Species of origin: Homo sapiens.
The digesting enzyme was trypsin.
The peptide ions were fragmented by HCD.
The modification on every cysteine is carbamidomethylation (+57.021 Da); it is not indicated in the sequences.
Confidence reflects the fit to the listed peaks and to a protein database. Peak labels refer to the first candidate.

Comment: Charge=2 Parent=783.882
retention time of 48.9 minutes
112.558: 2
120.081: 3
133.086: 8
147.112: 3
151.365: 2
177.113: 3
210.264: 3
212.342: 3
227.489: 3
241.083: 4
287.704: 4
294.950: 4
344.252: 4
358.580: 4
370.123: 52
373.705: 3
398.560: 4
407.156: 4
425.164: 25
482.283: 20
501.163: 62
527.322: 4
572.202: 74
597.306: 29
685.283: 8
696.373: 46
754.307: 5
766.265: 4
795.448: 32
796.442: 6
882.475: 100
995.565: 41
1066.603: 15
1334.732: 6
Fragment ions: {"y4": 482.283, "y5 +D": 597.306, "y6 +V": 696.373, "y7 +V": 795.448, "y8 +S": 882.475, "y9 +L": 995.565, "y10 +A": 1066.603, "b2 +[Gln->pyro-Glu]-QE": 241.083, "b3 +E": 370.123, "b4 +M": 501.163, "b5 +A": 572.202, "b6 +L": 685.283, "b7-H2O": 754.307}
Ranking:
1. [Gln->pyro-Glu]-QEEMALSVVDAHVR, 99%
Chemical formula: C66H107N19O23S; Intensity explained: 83%; Bonds covered: 9 of 13; From protein: E3 ubiquitin-protein ligase TRIM23 (TRIM23, P36406); Residues: 302-315; Organism: Homo sapiens; Order taken from the database: Q1-E2, A11-R14